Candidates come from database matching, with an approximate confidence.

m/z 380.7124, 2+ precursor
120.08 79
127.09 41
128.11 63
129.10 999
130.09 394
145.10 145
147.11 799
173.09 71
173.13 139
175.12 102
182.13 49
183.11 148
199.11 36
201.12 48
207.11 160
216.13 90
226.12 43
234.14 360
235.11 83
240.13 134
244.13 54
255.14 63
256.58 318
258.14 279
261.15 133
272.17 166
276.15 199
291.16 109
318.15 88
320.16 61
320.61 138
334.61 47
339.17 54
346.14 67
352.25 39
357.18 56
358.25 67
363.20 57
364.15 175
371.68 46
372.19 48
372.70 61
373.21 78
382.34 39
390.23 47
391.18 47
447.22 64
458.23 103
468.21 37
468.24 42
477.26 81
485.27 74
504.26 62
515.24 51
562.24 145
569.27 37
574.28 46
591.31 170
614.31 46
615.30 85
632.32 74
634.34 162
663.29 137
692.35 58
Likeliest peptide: KAGDLEK (confidence 75%); KSTAPEK (confidence 20%)
Precursor neutral mass: 759.410 Da
Peak assignments for the first candidate: {"y1-H2O": 129.10, "y1-NH3": 130.09, "y1": 147.11, "b2-H2O": 182.13, "b2-NH3": 183.11, "b3-NH3": 240.13, "y2-H2O": 258.14, "y2": 276.15, "AGDL internal": 357.18, "b5-NH3": 468.24, "b5": 485.27, "y4": 504.26, "b6": 614.31, "y6-NH3": 615.30, "y6": 632.32}

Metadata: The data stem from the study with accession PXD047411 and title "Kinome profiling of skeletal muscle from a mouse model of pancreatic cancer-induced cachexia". The sample analysed here came from Mus musculus. Cleavage enzyme: trypsin. Setup: Q Exactive HF, HCD.